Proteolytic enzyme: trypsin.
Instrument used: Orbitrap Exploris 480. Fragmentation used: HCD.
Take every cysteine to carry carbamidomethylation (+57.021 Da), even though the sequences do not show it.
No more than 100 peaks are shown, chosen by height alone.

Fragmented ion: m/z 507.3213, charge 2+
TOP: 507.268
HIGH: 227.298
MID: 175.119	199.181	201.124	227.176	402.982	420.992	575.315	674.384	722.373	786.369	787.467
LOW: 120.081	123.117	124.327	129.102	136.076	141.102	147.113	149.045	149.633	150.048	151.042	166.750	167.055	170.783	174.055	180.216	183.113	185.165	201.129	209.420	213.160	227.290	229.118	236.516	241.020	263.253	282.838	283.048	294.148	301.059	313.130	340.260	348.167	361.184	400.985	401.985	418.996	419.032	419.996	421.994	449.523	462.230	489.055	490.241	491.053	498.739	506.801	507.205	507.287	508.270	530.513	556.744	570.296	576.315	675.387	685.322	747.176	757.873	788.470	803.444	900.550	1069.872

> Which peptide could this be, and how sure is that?
LLIVLTADR
Assignment confidence: 99%

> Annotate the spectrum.
- 175.119: y1
- 361.184: y3
- 462.230: y4
- 575.315: y5
- 674.384: y6
- 787.467: y7
- 900.550: y8
- 227.176: b2
- 340.260: b3
- 199.181: a2
- 576.315: y5 isotope
- 675.387: y6 isotope
- 788.470: y7 isotope

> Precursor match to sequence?
m/z calculated: 507.3213. Resulting error: 0.0 ppm.

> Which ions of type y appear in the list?
y1, y3, y4, y5, y6, y7 and y8.

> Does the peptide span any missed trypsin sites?
No site was missed.